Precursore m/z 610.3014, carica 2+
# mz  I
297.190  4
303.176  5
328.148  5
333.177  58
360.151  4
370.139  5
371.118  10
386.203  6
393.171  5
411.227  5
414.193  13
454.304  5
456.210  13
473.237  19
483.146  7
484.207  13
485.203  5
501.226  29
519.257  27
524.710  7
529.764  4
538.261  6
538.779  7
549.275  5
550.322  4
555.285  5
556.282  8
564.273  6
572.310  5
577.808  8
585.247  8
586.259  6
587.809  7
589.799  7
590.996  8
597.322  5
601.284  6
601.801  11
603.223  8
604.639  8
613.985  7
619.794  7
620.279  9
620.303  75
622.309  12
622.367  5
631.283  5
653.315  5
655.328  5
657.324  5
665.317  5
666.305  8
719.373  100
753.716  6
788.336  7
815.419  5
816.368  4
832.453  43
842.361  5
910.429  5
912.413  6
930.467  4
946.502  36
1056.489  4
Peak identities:
y3: 333.177
y4: 519.257
y5: 620.303
y6: 719.373
y7: 832.453
y8: 946.502
b5: 501.226
y7-NH3: 815.419
y9-NH3++: 529.764
b4-H2O: 370.139
b4-NH3: 371.118
b5-NH3: 484.207
a5: 473.237
Best match: SGENLVTWADK
Probability: 0.99
PTMs: none | Chemical formula: C53H82N14O19 | Monoisotopic mass: 1218.5881 Da | Precursor mass error: +0.1 ppm | Bonds covered: 6 of 10 | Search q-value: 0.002 | Precursor neutral mass: 1218.588 Da

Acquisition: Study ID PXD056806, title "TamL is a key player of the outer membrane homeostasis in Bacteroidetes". Sample organism: Flavobacterium johnsoniae. Recorded for this sample: medium: CYE medium. Enzyme: trypsin. Acquisition was done on timsTOF Pro.